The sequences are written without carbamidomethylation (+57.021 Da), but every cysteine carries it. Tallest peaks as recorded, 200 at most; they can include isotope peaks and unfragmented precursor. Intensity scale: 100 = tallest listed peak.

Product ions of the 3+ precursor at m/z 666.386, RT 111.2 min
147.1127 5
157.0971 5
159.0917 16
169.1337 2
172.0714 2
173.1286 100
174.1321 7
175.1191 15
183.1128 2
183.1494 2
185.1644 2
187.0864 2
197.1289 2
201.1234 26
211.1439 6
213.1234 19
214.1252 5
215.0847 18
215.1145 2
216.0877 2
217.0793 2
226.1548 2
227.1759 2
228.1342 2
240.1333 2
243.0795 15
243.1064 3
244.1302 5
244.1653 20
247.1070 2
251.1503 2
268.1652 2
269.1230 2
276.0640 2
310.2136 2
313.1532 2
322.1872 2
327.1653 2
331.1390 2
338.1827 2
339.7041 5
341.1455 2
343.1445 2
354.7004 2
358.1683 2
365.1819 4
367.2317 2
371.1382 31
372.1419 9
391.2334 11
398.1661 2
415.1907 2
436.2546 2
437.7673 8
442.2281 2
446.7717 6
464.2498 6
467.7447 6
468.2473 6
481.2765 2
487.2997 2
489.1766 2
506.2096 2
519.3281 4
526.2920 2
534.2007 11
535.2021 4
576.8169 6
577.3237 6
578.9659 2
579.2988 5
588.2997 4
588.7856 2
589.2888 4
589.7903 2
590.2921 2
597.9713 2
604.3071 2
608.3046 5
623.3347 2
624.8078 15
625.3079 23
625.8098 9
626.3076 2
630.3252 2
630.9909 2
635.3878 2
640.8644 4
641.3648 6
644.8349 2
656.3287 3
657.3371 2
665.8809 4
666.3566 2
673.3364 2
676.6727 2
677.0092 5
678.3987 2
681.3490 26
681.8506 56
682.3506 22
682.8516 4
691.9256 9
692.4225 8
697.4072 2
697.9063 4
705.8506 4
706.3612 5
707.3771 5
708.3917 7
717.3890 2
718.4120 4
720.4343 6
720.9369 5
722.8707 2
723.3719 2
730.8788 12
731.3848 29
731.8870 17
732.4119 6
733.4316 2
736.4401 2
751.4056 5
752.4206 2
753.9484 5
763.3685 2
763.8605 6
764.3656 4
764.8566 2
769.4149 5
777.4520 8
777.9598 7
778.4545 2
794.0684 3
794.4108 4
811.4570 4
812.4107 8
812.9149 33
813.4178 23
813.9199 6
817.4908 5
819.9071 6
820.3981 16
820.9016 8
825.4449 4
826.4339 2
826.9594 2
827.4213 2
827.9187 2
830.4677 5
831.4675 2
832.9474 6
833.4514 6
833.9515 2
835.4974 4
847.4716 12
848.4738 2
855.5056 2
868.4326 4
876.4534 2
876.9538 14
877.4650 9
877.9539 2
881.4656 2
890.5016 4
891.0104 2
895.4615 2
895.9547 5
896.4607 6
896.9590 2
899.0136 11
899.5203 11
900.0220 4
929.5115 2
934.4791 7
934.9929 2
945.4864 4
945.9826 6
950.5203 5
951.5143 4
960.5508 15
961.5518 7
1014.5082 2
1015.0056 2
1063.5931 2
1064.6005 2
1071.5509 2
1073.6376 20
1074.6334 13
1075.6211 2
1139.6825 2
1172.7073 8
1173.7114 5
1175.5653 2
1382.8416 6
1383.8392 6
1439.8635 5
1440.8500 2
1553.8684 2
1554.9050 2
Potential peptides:
1. TVSGVNGPLVILDNVKFPK 99%
Modifications: none
Formula: C92H153N23O26
Cleavages seen: 13 of 18
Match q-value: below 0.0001
Taxon: Nematostella vectensis
Observed mass: 1996.136 Da
Fragment annotation: 147.11 (y1), 173.13 (a2), 174.13 (a2 13C), 183.11 (b2-H2O), 201.12 (b2), 226.15 (y2-H2O), 244.13 (internal VSG), 244.17 (y2), 268.17 (internal GPL), 269.12 (internal NGP), 310.21 (internal PLV), 327.17 (b4-H2O), 367.23 (internal GPLV), 391.23 (y3), 442.23 (internal LDNV), 519.33 (y4), 691.93 (y12^2+), 692.42 (y12^2+ 13C), 720.43 (y13^2+), 720.94 (y13^2+ 13C), 777.45 (y14^2+), 777.96 (y14^2+ 13C), 778.45 (y14^2+ 13C2), 825.44 (b9), 847.47 (y7), 848.47 (y7 13C), 855.51 (y16^2+), 890.50 (y17-NH3^2+), 891.01 (y17-NH3^2+ 13C), 899.01 (y17^2+), 899.52 (y17^2+ 13C), 900.02 (y17^2+ 13C2), 960.55 (y8), 961.55 (y8 13C), 1073.64 (y9), 1074.63 (y9 13C), 1172.71 (y10), 1173.71 (y10 13C), 1382.84 (y12), 1383.84 (y12 13C), 1439.86 (y13)

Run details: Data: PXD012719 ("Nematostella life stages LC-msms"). The sample derives from Nematostella vectensis. The proteins were cleaved with trypsin. Fragmentation: HCD; instrument: Q Exactive.